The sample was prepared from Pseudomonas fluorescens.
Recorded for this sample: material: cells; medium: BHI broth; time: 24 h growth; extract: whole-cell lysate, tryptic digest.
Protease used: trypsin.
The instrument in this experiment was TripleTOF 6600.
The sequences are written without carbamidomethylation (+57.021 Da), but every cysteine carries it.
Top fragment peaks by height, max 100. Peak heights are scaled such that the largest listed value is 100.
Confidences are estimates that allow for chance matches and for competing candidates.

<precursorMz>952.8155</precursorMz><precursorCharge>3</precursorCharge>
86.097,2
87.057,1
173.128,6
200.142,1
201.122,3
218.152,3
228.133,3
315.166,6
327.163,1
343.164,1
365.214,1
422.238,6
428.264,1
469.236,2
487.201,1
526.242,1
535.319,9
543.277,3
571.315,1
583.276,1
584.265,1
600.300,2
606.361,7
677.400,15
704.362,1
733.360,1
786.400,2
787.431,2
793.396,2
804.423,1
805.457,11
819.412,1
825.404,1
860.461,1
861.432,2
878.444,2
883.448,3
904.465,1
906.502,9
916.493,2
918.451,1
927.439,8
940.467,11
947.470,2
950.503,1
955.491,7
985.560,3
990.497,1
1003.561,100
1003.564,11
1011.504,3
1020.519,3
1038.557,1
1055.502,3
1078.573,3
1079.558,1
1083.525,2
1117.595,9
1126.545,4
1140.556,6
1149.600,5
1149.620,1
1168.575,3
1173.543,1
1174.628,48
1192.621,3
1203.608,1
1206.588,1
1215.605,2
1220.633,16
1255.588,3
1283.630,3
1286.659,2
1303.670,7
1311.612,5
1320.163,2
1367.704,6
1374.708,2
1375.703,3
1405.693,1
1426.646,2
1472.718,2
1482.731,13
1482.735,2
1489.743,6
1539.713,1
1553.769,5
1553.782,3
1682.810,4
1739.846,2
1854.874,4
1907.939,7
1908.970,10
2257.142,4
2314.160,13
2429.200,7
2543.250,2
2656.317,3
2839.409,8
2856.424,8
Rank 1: SINLDGPPRQAAFDAEGNPTQAALGFAK
ID confidence: low
Alternatives: SINIDGPPRQAAFDAEGNPTQAALGFAK (low)
These differ only by I and L, which have the same mass.
Peak identities (top candidate):
ion	m/z
imm L/I	86.10
imm N	87.06
a2	173.13
b2	201.12
y2	218.15
IN internal	228.13
b3	315.17
NLD internal	343.16
y3	365.21
y4	422.24
b5-NH3	526.24
y5	535.32
b5	543.28
b6-NH3	583.28
b6	600.30
y6	606.36
y7	677.40
b14-NH3(2+)	733.36
y8	805.46
b17-H2O(2+)	861.43
y9	906.50
b18-H2O(2+)	918.45
b18(2+)	927.44
b9	950.50
y10-H2O	985.56
y10	1003.56
b10	1078.57
y11	1117.60
b11	1149.60
y12	1174.63
b12-NH3	1203.61
y24-NH3(2+)	1206.59
b12	1220.63
y13-NH3	1286.66
y13	1303.67
b26-NH3(2+)	1311.61
b26(2+)	1320.16
b13	1367.70
y14	1374.71
y14 isotope	1375.70
y15-NH3	1472.72
b14	1482.74
y15	1489.74
b15	1553.77
b16	1682.81
b17	1739.85
y22	2257.14
y23	2314.16
y24	2429.20
y26	2656.32
precursor	2856.42